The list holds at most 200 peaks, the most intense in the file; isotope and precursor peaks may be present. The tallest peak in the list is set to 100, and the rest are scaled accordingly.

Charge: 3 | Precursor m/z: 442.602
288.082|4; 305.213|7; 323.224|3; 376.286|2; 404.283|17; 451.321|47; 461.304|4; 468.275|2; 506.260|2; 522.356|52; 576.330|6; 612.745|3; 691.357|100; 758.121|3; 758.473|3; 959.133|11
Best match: [+304.2071]-VGDDIAK[+304.2071] (99%)
Mods: a TMTpro tag on the N-terminus and a TMTpro tag on K7 | Chemical formula: C46[13C]14H102N10[15N]4O18 | Calculated mass: 1324.7848 Da | Matched intensity: 90% | Backbone bonds with an ion: 6 of 6 | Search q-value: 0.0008 | Protein's organism: Homo sapiens
What each peak is: 691.357 = b4, 522.356 = y2, 451.321 = y1, 404.283 = b1, 305.213 = tag ion, 576.330 = b3, 288.082 = internal GDD, 461.304 = b2, 376.286 = a1

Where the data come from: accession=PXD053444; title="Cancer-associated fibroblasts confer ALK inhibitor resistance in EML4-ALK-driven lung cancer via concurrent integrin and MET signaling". Material from Homo sapiens was analysed. Conditions of this sample: run type: fraction series; extract: whole proteome (no phospho-enrichment); tmt channels: vehicle (DMSO) or ALK inhibitor (AL1), monoculture or coculture with fibroblasts, 4 replicates each; fraction: 11. Proteins were proteolysed with trypsin. The data come from Q Exactive.